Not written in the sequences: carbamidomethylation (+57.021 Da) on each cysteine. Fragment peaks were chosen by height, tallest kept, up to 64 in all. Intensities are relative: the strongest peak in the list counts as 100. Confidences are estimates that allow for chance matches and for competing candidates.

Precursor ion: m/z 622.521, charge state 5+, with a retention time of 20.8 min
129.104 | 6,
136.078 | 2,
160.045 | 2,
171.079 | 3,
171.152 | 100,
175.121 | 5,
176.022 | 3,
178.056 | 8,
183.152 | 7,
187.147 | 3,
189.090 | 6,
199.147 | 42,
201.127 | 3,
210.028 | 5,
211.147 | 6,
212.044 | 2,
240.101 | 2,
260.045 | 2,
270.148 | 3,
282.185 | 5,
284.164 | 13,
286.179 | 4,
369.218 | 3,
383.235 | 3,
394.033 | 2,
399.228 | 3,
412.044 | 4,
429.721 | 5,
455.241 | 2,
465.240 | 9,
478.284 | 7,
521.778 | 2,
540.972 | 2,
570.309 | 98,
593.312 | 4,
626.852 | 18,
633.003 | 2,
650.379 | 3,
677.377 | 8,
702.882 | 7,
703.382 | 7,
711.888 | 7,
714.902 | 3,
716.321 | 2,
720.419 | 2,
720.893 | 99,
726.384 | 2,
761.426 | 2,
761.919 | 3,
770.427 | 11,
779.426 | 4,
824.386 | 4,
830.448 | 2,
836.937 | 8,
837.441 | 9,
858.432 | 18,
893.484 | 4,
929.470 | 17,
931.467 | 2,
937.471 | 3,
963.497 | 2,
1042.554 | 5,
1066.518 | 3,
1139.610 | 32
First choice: MQAHIQDLEEQLDEEEGARQKLQLEK
Match confidence: 90%
PTMs: none
Theoretical neutral mass: 3107.5193 Da
Matched intensity: 9%
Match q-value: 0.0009
Precursor neutral mass: 3107.569 Da
Fragment ions:
650.379,y11++
714.902,y12++
779.426,y13++
836.937,y14++
893.484,y15++
824.386,b7
937.471,b8
1066.518,b9
129.104,y1-H2O
770.427,y13-H2O++
837.441,y14++ isotope

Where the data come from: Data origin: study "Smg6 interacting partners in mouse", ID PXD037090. Species: Mus musculus. Recorded for this sample: material: testis lysate; treatment: immunoprecipitation with anti-SMG7. The proteins were cleaved with trypsin. Fragmentation: HCD; instrument: LTQ Orbitrap Elite.